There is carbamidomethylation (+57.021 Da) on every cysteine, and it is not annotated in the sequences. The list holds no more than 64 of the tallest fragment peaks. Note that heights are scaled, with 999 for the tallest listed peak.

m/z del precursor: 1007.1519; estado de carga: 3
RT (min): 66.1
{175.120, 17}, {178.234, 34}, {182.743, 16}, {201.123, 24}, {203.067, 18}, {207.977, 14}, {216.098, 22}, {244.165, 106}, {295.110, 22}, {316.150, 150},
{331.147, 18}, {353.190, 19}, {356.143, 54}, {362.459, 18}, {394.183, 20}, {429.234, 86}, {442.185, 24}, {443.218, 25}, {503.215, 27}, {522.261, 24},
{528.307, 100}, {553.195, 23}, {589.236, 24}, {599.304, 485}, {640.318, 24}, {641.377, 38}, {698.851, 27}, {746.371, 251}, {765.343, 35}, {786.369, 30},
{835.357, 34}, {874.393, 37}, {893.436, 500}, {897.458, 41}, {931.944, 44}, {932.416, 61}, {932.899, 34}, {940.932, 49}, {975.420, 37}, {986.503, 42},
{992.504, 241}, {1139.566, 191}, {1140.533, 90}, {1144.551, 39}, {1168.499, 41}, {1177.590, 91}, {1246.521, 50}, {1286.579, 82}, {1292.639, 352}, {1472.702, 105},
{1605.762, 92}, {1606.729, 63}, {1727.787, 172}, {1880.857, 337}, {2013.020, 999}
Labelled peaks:
244.165 → y2
599.304 → y5
746.371 → y6
893.436 → y7
992.504 → y8
1139.566 → y9
765.343 → y12++
1727.787 → y14
203.067 → b2
316.150 → b3
429.234 → b4
528.307 → b5
641.377 → b6
1292.639 → b12
1605.762 → b15
1880.857 → b17
940.932 → b17++
1472.702 → b14-H2O
931.944 → b17-H2O++
932.416 → b17-NH3++
295.110 → internal-M(+15.99)F
356.143 → internal-PEE
503.215 → internal-FPEE
What it could be:
1. SDLIVLVAHNDDPTDQM(+15.99)FVFFPEEPK: almost certain, 99%
Formula: C137H203N31O44S | Error: +0.6 ppm | Share of listed intensity explained: 63% | Bond coverage: 14 of 25 | Protein match: DNA-directed RNA polymerases I, II, and III subunit RPABC1 (Polr2E, Q7JZF5) | Location: 56-81 | Organism: Drosophila melanogaster | Observed mass: 3018.434 Da | Order not fixed by the main ion series: S1-D2, V7-D12, P13-T14, Q16-M17, P22-E24, P25-K26

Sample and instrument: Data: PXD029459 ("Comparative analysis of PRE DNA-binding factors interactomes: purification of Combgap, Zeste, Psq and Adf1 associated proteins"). This sample is of Drosophila melanogaster origin. The sample: strain: S2 cells; material: nuclear extract; extract: immunoprecipitation eluate. The digest was prepared with trypsin. For these measurements the instrument was Orbitrap Fusion Lumos.